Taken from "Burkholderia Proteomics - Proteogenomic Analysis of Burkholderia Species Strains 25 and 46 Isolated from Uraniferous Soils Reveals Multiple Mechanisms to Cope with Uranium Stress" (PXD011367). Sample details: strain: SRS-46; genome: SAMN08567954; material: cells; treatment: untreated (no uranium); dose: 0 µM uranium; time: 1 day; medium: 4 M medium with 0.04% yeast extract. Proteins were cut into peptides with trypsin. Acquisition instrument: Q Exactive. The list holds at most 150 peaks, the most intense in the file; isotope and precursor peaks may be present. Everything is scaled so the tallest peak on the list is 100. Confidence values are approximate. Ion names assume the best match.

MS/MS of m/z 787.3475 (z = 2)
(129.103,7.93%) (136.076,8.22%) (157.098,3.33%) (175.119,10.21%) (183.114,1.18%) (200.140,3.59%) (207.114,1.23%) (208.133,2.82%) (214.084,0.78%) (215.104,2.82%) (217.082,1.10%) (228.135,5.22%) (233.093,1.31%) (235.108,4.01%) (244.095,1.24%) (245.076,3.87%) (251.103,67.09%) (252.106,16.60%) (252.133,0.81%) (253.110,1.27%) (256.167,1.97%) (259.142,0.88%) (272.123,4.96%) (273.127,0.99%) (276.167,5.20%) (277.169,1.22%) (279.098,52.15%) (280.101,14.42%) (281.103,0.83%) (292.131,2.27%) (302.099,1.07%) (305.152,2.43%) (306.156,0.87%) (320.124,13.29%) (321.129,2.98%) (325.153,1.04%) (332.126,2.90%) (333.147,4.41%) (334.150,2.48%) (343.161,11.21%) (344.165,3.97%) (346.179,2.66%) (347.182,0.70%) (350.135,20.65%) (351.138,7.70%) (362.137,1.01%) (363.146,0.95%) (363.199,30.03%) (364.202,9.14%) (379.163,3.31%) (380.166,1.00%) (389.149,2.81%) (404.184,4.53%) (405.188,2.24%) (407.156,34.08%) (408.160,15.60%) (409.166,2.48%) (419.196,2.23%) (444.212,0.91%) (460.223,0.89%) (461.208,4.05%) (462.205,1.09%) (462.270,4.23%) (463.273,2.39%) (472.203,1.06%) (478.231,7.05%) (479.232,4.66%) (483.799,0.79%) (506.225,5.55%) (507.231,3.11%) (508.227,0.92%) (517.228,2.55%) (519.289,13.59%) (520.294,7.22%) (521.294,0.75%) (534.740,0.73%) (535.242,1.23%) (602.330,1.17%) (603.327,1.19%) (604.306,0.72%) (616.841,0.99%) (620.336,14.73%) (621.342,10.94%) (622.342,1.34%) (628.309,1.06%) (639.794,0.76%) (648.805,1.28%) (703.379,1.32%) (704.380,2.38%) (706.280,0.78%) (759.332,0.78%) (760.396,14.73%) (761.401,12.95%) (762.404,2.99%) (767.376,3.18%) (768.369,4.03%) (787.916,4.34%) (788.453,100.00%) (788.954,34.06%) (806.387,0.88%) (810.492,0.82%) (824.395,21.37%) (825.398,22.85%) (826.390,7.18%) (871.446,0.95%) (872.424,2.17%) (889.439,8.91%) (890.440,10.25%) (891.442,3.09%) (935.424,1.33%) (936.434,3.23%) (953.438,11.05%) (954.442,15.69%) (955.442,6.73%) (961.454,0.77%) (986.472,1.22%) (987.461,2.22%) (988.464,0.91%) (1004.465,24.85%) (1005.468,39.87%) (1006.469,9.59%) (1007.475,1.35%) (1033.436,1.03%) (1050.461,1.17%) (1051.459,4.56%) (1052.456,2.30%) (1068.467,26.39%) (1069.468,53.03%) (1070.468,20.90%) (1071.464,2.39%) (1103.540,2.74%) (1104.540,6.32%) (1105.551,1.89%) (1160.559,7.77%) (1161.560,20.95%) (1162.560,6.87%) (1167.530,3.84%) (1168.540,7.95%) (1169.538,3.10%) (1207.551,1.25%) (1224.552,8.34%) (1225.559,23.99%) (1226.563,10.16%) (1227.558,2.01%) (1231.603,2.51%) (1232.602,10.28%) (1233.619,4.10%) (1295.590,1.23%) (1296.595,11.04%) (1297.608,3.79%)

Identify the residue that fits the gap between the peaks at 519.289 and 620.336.
Gap of 101.047 observed, consistent with residue mass 101.048 for threonine (T).

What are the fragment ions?
y1 +R 175.12; y2 +T 276.17; y3 +S 363.20; y4 +V 462.27; y5 +G 519.29; y6 +T 620.34; y7 +M(+15.99) 767.38; y8 +G 824.40; y9 +E 953.44; y10 +D 1068.47; y10++ 534.74; y11 +V 1167.53; y12 +G 1224.55; y13 +A 1295.59; b2 +DY 279.10; b3 +A 350.14; b4 +G 407.16; b5 +V 506.23; y2-NH3 259.14; y6-H2O 602.33; y8-CH4SO 760.40; y8-H2O 806.39; y8-NH3++ 404.18; y9-CH4SO 889.44; y9-H2O 935.42; y10-CH4SO 1004.47; y10-H2O 1050.46; y11-CH4SO 1103.54; y12-CH4SO 1160.56; b3-H2O 332.13; b4-H2O 389.15; a2 251.10; a4 379.16; a5 478.23; int GV-CO 129.10; int GV 157.10; int YA-CO 207.11; int VD 215.10; int DE-CO 217.08; int AGV 228.14; int YA 235.11; int DE 245.08; int GVD 272.12; int YAG 292.13; int DEG 302.10; int AGVD 343.16; imm Y 136.08; a2 iso1 252.11; a2 iso2 253.11; int GVD iso1 273.13; y2 iso1 277.17; b2 iso1 280.10; b2 iso2 281.10; int AGVD iso1 344.17; b3 iso1 351.14; y3 iso1 364.20; a4 iso1 380.17; b4 iso1 408.16; b4 iso2 409.17; y4 iso1 463.27; a5 iso1 479.23; b5 iso1 507.23; y5 iso1 520.29; y5 iso2 521.29; y6 iso1 621.34; y6 iso2 622.34; y8-CH4SO iso1 761.40; y8-CH4SO iso2 762.40

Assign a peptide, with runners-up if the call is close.
DYAGVDEGM(+15.99)TGVSTR [near certain, 99%]

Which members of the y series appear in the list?
y1, y2, y3, y4, y5, y6, y7, y8, y9, y10, y11, y12 and y13.

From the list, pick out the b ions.
b2, b3, b4 and b5.

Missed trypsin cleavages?
Missed cleavages: none.